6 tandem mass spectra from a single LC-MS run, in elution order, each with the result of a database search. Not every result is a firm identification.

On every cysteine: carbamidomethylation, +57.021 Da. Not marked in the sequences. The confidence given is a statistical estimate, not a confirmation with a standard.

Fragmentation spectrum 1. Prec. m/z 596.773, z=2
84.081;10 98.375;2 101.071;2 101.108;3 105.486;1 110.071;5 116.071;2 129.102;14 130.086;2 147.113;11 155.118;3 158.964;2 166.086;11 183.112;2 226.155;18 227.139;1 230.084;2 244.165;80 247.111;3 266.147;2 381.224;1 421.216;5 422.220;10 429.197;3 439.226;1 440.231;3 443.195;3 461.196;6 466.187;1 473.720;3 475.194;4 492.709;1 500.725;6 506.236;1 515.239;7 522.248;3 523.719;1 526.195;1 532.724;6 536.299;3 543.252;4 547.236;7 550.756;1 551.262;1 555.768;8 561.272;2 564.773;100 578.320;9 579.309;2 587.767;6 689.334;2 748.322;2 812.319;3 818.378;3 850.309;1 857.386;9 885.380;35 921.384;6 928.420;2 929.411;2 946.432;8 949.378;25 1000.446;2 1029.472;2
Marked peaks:
147.113 y1 +K
244.165 y2 +P
381.224 y3 +H
818.378 y7
946.432 y8 +Q
473.720 y8^2
547.236 y9^2 +M(ox)
247.111 b2 +VM(ox)
526.195 b4 +QE(na)
812.319 b7 +QGT
949.378 b8 +H
475.194 b8^2
523.719 b9^2 +P
129.102 y1-H2O
130.086 y1-NH3
226.155 y2-H2O
227.139 y2-NH3
928.420 y8-H2O
929.411 y8-NH3
1029.472 y9-CH4SO
515.239 y9-CH4SO^2
183.112 b2-CH4SO
748.322 b7-CH4SO
885.380 b8-CH4SO
466.187 b8-H2O^2
921.384 a8
564.773 prec-CH4SO^2
587.767 prec-H2O^2
84.081 K-NH3 immonium
101.071 Q immonium
101.108 K immonium
110.071 H immonium
Proposed peptide: VM(ox)QEQGTHPK plus a sodium ion in place of a proton (+21.982 Da), site not determined, probability 90%
Protein's organism: Homo sapiens

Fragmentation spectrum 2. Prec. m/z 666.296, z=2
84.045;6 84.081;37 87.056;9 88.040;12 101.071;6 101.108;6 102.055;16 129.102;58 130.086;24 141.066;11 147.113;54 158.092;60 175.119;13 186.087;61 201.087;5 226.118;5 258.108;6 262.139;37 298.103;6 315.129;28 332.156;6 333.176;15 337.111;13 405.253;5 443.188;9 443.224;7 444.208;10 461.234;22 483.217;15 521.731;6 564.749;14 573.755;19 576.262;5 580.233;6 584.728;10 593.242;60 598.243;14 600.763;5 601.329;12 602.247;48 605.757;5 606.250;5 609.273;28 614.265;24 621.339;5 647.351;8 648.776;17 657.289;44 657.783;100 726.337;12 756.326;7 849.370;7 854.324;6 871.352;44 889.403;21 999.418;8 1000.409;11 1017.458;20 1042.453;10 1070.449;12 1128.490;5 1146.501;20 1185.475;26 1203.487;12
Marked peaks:
147.113 y1 +K
262.139 y2 +D
333.176 y3 +A
461.234 y4 +Q
598.243 y5 +D(na)
726.337 y6 +K
889.403 y7 +Y
1017.458 y8 +Q
1146.501 y9 +E
573.755 y9^2
609.273 y10^2 +A
186.087 b2 +NA
315.129 b3 +E
443.188 b4 +Q
606.250 b5 +Y
871.352 b7 +KD(na)
999.418 b8 +Q
1070.449 b9 +A
1185.475 b10 +D
593.242 b10^2
129.102 y1-H2O
130.086 y1-NH3
443.224 y4-H2O
444.208 y4-NH3
580.233 y5-H2O
1128.490 y9-H2O
564.749 y9-H2O^2
600.763 y10-NH3^2
298.103 b3-NH3
854.324 b7-NH3
584.728 b10-NH3^2
87.056 a1
158.092 a2
1042.453 a9
657.289 prec-H2O^2
657.783 prec-NH3^2
201.087 AE internal
258.108 EQ internal
337.111 D(na)QA internal
84.045 E-H2O immonium
84.081 K-NH3 immonium
88.040 D immonium
101.071 Q immonium
101.108 K immonium
102.055 E immonium
Proposed peptide: NAEQYKDQADK, carrying a sodium ion in place of a proton (+21.982 Da) at an undetermined site, probability 90%
Protein's organism: Homo sapiens

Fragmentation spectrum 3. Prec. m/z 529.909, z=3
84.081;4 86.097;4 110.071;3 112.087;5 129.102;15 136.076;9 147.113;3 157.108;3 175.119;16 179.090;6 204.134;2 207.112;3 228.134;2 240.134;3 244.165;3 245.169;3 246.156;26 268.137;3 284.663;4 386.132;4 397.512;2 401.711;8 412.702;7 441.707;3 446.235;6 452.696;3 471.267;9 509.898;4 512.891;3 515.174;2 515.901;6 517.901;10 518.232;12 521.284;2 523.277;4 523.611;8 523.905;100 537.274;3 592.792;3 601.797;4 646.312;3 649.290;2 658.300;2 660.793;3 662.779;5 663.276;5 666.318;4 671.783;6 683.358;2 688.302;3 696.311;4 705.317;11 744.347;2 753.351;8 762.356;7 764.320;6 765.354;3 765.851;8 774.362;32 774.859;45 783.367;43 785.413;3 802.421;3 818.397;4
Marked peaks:
175.119 y1 +R
246.156 y2 +A
446.235 y4 +AE
646.312 y6 +AE
802.421 y7 +R
401.711 y7^2
537.274 y9^2 +RD
601.797 y10^2 +E
386.132 b3 +YAE(na)
515.174 b4 +E
671.783 b11^2
157.108 y1-H2O
592.792 y10-H2O^2
662.779 b11-H2O^2
663.276 b11-NH3^2
207.112 a2
523.905 prec-H2O^3
112.087 R-NH3 immonium
136.076 Y immonium
Proposed peptide: YAEERDRAEAEAR + a sodium ion in place of a proton (+21.982 Da) (site open), probability 90%

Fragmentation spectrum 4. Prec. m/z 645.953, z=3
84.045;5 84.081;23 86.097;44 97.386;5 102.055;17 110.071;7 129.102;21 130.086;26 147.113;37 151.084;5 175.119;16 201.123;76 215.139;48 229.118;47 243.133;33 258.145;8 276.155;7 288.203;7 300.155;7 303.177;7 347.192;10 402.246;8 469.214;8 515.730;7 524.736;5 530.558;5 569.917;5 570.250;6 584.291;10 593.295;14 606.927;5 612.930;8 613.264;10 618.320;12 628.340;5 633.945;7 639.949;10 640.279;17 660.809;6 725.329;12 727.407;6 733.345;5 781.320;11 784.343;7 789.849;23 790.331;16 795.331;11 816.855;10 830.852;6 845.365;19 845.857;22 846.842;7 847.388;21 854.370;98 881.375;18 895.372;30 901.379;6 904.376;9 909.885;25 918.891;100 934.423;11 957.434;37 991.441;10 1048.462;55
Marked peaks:
147.113 y1 +K
276.155 y2 +E
347.192 y3 +A
660.809 y10^2
725.329 y11^2 +E
789.849 y12^2 +E
854.370 y13^2 +E
569.917 y13^3
918.891 y14^2 +E
612.930 y14^3
229.118 b2 +VE
795.331 b12^2
830.852 b13^2 +A
895.372 b14^2 +E
129.102 y1-H2O
130.086 y1-NH3
258.145 y2-H2O
845.365 y13-H2O^2
845.857 y13-NH3^2
909.885 y14-H2O^2
201.123 a2
639.949 prec-H2O^3
640.279 prec-NH3^3
84.045 E-H2O immonium
84.081 K-NH3 immonium
86.097 L/I immonium
102.055 E immonium
110.071 H immonium
570.250 y13^3 M+1
613.264 y14^3 M+1
Proposed peptide: VEEEEERCQHLQAEK, carrying a sodium ion in place of a proton (+21.982 Da) at an undetermined site, probability 90%
Protein's organism: Homo sapiens

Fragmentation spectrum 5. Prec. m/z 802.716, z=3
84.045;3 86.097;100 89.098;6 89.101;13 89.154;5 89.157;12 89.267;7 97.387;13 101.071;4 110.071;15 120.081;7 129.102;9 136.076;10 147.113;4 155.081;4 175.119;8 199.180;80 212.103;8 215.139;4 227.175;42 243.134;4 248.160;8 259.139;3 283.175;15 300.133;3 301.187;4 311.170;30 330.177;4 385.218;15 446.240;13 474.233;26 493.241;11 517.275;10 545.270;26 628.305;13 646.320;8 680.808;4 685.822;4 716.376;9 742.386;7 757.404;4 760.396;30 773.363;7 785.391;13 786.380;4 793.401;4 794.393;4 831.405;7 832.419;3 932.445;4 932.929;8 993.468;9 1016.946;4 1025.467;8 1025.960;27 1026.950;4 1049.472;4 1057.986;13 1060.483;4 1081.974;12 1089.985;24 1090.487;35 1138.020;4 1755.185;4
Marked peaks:
147.113 y1 +K
248.160 y2 +T
385.218 y3 +H
716.376 y6 +MSI
831.405 y7 +N(deam)
932.929 y16^2
1025.960 y18^2 +GE
1090.487 y19^2 +E
227.175 b2 +LL
129.102 y1-H2O
1081.974 y19-NH3^2
1138.020 y20-H2O^2
199.180 a2
215.139 LE-CO internal
243.134 LE internal
84.045 E-H2O immonium
86.097 L/I immonium
101.071 Q immonium
110.071 H immonium
Proposed peptide: LLEGEESRLESGM(ox)QN(deam)MSIHTK, probability 85%; alternatively something unlisted, probability 15%
Molecular formula: C98H164N28O38S2
Protein's organism: Homo sapiens
Residues the ladder does not order: G4-E5, E6-Q14, M16-I18

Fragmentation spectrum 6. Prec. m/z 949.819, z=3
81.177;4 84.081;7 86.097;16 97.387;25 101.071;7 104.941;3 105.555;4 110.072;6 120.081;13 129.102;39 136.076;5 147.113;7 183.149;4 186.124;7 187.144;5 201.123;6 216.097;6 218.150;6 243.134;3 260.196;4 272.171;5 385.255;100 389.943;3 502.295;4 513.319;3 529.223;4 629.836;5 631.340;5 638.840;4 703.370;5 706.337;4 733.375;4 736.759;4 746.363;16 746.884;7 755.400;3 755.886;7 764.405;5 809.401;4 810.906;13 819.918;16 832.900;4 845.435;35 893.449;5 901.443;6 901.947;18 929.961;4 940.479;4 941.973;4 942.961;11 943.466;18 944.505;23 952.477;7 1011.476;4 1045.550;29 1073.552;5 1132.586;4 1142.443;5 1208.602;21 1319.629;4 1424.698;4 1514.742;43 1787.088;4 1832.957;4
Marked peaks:
147.113 y1 +K
218.150 y2 +A
502.295 y5 +NAV
631.340 y6 +E
746.363 y7 +D
845.435 y8 +V
944.505 y9 +V
1045.550 y10 +T
1208.602 y11 +Y
186.124 b2 +GK
638.840 b12^2
755.886 b14^2 +FS
819.918 b15^2 +Q
901.443 b16^2 +Y
129.102 y1-H2O
201.123 y2-NH3
1319.629 y12-NH3
629.836 b12-H2O^2
703.370 b13-H2O^2
746.884 b14-H2O^2
810.906 b15-H2O^2
942.961 b17-H2O^2
943.466 prec-H2O^3
216.097 SQ internal
84.081 K-NH3 immonium
86.097 L/I immonium
101.071 Q immonium
110.072 H immonium
120.081 F immonium
136.076 Y immonium
901.947 b16^2 M+1
Proposed peptide: GKPIHHFLGTSTFSQYTVVDENAVAK at M+1, probability 65%; alternatively GKPIHHFLGTSTFSQ(deam)YTVVDENAVAK, probability 25%
Protein's organism: Homo sapiens

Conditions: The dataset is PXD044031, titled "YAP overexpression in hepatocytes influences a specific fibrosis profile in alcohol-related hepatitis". This one is from Homo sapiens. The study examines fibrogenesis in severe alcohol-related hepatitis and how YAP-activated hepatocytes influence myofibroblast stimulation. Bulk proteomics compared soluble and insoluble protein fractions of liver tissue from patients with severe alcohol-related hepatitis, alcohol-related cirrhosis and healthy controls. Sample conditions: material: liver tissue; extract: insoluble fraction (RIPA pellet re-extraction). Proteolysis: trypsin. Data were collected with HCD fragmentation on Q Exactive Plus.